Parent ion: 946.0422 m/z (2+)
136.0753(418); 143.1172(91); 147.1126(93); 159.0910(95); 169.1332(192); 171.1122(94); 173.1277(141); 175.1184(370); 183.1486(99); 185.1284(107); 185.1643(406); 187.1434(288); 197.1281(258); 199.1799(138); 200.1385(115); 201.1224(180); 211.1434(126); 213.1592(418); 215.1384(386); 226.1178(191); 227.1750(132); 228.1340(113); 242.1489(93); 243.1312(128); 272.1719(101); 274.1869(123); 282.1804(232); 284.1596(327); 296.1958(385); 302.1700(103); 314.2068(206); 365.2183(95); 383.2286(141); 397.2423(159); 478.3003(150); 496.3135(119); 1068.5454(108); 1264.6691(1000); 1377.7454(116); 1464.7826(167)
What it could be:
1. VITLSLPVTSMLSNLFR (confidence 0.90)
Chemical formula: C86H147N21O24S
Precursor mass error: +2.6 ppm
Bond coverage: 7 of 16
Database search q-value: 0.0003
Observed mass: 1890.070 Da
Order taken from the database: V1-I2, P7-V8, T9-F16
Fragment ions: 1264.6691 y11, 213.1592 b2, 185.1643 a2, 215.1384 internal IT, 296.1958 b3-H2O, 175.1184 y1, 284.1596 internal TLS-H2O, 187.1434 internal IT-CO, 197.1281 internal PV, 314.2068 b3, 169.1332 internal PV-CO, 201.1224 internal LS, 1464.7826 y13, 397.2423 internal SLPV, 173.1277 internal LS-CO, 211.1434 internal LP, 496.3135 b5-H2O, 1377.7454 y12, 200.1385 internal NL-CO, 228.1340 internal NL, 1068.5454 y9, 302.1700 internal TLS, 183.1486 internal LP-CO

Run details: Protease: trypsin. Ions fragmented via HCD.